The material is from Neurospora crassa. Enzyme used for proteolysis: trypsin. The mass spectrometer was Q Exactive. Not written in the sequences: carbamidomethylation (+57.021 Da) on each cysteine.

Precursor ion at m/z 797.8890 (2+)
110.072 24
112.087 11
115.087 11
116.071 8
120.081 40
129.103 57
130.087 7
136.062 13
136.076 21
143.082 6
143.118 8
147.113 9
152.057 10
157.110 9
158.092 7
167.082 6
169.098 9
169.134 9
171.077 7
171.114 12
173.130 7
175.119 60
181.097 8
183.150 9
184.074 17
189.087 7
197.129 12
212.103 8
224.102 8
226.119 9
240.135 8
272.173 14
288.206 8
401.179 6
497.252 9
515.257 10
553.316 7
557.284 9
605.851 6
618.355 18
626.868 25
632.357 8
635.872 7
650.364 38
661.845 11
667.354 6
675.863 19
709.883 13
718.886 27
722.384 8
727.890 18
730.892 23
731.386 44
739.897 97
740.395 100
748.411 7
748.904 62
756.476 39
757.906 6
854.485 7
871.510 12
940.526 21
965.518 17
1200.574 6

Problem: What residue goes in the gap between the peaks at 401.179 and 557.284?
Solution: Observed 156.105, residue mass 156.101, matched to arginine (R).

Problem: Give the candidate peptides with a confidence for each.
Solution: EDRRS(ph)DAGQLVLR
How sure: 0.99
Competing matches: none

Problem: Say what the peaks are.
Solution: 748.90 precursor-H3PO4++ | 175.12 y_1 | 756.48 y_7 | 626.87 y_11-H3PO4++ | 940.53 y_9-H3PO4 | 675.86 y_11++ | 871.51 y_8 | 661.85 b_12-H3PO4++ | 112.09 imm R-NH3 | 157.11 y_1-H2O | 557.28 b_4 | 288.21 y_2 | 158.09 y_1-NH3 | 854.49 y_8-NH3 | 667.35 y_11-NH3++ | 401.18 b_3

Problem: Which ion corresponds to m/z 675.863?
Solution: The peak at m/z 675.863 belongs to y_11++, i.e. the last 11 residues (RRSDAGQLVLR), charge 2+.

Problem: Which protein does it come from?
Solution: DUF8035 domain-containing protein (NCU00627, Q7SI25), residues 56 to 68.

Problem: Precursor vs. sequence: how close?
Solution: The theoretical value, m/z 797.8885, yields a relative error of +0.6 ppm.